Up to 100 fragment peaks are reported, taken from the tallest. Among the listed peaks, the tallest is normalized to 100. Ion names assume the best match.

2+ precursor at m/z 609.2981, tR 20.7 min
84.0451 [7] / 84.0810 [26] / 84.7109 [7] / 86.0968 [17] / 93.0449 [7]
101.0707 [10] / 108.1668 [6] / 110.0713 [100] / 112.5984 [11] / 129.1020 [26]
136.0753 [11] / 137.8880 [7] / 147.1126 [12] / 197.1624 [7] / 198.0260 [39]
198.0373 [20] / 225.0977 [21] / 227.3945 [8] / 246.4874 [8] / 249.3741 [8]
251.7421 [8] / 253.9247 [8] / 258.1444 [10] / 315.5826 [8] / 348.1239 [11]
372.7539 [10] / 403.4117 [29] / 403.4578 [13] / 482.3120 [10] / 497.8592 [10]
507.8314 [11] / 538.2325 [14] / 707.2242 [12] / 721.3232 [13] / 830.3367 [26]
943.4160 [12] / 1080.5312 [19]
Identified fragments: 84.0451 (imm(E-H2O)), 84.0810 (imm(K-NH3)), 86.0968 (imm(L/I)), 101.0707 (imm(Q)), 110.0713 (imm(H)), 129.1020 (y1-H2O), 136.0753 (imm(Y)), 147.1126 (y1), 225.0977 (b2), 258.1444 (y2-NH3), 538.2325 (b5), 830.3367 (b7), 943.4160 (b8), 1080.5312 (y9)
Best candidate: HSANQYEIQK (near certain, 99%)
Modifications: none | Molecular formula: C52H80N16O18 | Calculated mass: 1216.5836 Da | Precursor error: -1.6 ppm | Share of listed intensity explained: 54% | Cleavages seen: 6 of 9 | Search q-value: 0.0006 | Protein: SH3_10 domain-containing protein (A0A5K4F489) | Position in protein: 810-819 | Protein's organism: Schistosoma mansoni | Precursor neutral mass: 1216.582 Da

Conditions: The sample under study is from Schistosoma mansoni. Recorded for this sample: material: esophageal fragment of adult worm; time: adult, 45 days after mouse infection. Protease: trypsin. Spectrometer: Q Exactive HF.